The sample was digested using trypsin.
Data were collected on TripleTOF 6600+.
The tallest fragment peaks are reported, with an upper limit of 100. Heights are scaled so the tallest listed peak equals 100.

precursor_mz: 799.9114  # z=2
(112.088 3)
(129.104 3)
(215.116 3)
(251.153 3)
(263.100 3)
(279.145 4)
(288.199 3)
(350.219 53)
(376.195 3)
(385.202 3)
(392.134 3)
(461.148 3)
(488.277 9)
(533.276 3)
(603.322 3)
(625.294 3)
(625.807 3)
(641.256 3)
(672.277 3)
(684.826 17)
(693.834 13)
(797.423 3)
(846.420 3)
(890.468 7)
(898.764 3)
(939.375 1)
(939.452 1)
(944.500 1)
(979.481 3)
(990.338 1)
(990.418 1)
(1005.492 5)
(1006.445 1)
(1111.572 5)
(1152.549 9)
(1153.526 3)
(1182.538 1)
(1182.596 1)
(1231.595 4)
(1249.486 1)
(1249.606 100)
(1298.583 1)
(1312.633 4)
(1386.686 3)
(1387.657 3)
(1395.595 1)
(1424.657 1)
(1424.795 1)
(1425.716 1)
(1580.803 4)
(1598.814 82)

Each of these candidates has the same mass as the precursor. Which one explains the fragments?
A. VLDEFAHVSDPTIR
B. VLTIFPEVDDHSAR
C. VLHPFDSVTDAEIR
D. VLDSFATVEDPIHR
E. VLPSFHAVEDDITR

Select C (VLHPFDSVTDAEIR). For the b and y ions, the match counts are 3 for A, 2 for B, 10 for C, 2 for D and 2 for E.

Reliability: firm
Interpreted peaks: [(1249.606, "y11"), (1598.814, "prec"), (350.219, "b3"), (684.826, "y12-H2O(2+)"), (693.834, "y12(2+)"), (488.277, "y4"), (1152.549, "y10"), (890.468, "y8"), (1005.492, "y9"), (1231.595, "y11-H2O"), (112.088, "imm R-NH3"), (251.153, "int(LH)"), (263.100, "int(FD)"), (288.199, "y2"), (1386.686, "y12"), (1182.596, "b11")]